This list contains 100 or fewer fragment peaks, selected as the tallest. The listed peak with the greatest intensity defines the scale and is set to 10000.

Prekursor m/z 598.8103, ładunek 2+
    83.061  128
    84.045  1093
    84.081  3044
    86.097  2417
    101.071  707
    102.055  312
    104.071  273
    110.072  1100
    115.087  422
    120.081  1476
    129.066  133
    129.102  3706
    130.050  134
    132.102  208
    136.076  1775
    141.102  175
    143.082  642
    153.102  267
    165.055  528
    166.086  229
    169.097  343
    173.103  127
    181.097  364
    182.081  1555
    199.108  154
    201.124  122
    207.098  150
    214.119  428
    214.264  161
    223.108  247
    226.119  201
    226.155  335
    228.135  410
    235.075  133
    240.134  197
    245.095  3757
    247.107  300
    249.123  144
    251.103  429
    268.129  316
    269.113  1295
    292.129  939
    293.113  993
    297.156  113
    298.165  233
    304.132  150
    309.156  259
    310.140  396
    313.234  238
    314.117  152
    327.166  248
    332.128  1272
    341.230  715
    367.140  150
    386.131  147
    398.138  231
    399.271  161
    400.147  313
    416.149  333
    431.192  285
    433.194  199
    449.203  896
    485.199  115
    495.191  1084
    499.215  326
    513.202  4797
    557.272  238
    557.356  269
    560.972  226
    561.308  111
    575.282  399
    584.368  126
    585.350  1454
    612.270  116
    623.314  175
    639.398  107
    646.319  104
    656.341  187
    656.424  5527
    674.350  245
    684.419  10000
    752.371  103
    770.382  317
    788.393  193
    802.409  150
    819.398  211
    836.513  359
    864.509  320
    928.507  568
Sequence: RALPFVPM[+15.9949]SY
Reliability: high, 99%
Molecular formula: C56H85N13O14S
Calculated monoisotopic mass: 1195.6060 Da
Explained intensity: 62%
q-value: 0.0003
Neutral mass: 1195.606 Da
Stretches of unproven order: R1-L3, P4-F5
Fragment matches: imm. L/I at 86.097; imm. F at 120.081; imm. Y at 136.076; y1 at 182.081; int(M[+15.9949]S) at 235.075; int(PM[+15.9949]) at 245.095; y2-H2O at 251.103; y2 at 269.113; a3 at 313.234; int(PM[+15.9949]S-H2O) at 314.117; int(PM[+15.9949]S) at 332.128; b3 at 341.230; y3-H2O at 398.138; y3 at 416.149; int(VPM[+15.9949]S) at 431.192; y4-CH4SO at 449.203; y4-H2O at 495.191; y4 at 513.202; a5 at 557.356; b5 at 585.350; y5 at 612.270; a6 at 656.424; b6 at 684.419; b8-CH4SO at 864.509; b8 at 928.507

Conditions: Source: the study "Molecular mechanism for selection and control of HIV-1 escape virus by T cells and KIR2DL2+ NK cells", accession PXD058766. The study covers Homo sapiens and Human immunodeficiency virus 1. Which protease was used? None; the peptides were measured undigested. Data were collected on Q Exactive HF.